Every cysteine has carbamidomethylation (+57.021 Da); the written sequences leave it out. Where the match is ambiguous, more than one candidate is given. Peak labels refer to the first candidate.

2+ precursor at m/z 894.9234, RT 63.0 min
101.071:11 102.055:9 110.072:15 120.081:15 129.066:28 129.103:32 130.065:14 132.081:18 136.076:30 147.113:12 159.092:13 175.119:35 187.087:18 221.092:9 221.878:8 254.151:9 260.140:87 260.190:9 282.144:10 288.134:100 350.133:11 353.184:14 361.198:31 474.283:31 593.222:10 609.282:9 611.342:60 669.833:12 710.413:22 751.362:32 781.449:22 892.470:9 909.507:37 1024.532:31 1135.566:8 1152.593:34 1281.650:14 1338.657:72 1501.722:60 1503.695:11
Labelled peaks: Imm-Q (101.07) | Imm-E (102.06) | Imm-H (110.07) | Imm-Y (136.08) | Imm-W (159.09) | y1+ (175.12) | YG internal (221.09) | a2+ (260.14) | b2+ (288.13) | YGE internal (350.13) | y2+ (361.20) | y3+ (474.28) | y4+ (611.34) | y11++ (669.83) | y5+ (710.41) | y12++ (751.36) | y6+ (781.45) | y7+ (909.51) | y8+ (1024.53) | y9-NH3+ (1135.57) | y9+ (1152.59) | y11+ (1338.66) | y12+ (1501.72)
Top hit: TWYGEQDQAVHLWR (99%)
Modified residues: none
Formula: C82H113N23O23
Error: -3.2 ppm
Bonds covered: 11 of 13
Residues whose order the peaks leave open: T1-W2, G4-E5

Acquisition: Sample: Homo sapiens. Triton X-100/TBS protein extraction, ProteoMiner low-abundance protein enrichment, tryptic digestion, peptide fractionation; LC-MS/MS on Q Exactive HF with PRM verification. Sample conditions: material: liver tissue; method: LC-MS/MS, Q Exactive HF. Fragmentation by HCD.